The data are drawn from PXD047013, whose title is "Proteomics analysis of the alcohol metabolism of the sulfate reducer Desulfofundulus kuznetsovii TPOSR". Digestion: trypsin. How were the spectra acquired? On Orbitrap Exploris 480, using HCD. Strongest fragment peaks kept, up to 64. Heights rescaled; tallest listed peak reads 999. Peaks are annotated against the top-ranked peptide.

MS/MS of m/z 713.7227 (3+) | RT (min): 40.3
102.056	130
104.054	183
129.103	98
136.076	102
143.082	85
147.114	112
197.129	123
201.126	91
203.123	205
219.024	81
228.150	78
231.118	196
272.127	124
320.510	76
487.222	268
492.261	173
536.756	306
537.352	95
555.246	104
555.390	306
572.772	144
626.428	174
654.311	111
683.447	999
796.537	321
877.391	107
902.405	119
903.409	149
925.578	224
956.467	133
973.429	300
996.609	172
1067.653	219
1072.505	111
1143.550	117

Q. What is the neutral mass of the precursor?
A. Take the m/z, subtract 1.00728, multiply what remains by 3, and you get 2138.146 Da.

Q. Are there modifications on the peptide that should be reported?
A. No, nothing to report.

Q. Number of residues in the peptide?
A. The peptide is 22 residues long.

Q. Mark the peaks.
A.
y1 147.114
y5 555.390
y6 626.428
y7 683.447
y8 796.537
y9 925.578
y10 996.609
y11 1067.653
b2 231.118
b9 902.405
b10 973.429
b11 1072.505
b12 1143.550
y1-H2O 129.103
a2 203.123
internal-AA 143.082
internal-PV 197.129
internal-VT 201.126
internal-EAA 272.127
internal-PDEAAA 555.246
imm. E 102.056
imm. M 104.054

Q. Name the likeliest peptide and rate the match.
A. MVTSPDEAAAVAAEIGAPVVIK (0.99)

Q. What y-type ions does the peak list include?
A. y1, y5, y6, y7, y8, y9, y10 and y11.

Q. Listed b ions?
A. b2, b9, b10, b11 and b12.

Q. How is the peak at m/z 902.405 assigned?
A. mz=902.405; ion=b9; description=the first 9 residues (MVTSPDEAA), charge 1+